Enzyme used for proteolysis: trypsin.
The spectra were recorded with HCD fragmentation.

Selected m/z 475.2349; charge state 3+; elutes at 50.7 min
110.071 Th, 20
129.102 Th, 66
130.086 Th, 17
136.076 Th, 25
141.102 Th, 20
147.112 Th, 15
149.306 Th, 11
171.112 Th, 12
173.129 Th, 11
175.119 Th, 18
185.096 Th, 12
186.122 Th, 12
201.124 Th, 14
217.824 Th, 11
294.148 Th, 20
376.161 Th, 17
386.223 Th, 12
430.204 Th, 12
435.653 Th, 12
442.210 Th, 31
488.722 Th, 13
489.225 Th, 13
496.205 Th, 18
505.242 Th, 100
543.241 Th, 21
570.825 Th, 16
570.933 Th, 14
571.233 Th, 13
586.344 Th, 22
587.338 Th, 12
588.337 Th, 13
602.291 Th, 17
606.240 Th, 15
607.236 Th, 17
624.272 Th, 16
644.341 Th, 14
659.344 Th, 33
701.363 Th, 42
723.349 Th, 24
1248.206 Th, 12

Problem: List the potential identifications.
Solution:
- KFNDPVVQSDM(ox)K, confident, 99%

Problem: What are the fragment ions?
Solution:
505.242	b4
129.102	y1-H2O
701.363	b6
294.148	y2
496.205	y4
607.236	y5-NH3
130.086	y1-NH3
602.291	b5
624.272	y5
147.112	y1

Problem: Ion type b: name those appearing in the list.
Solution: b4, b5 and b6.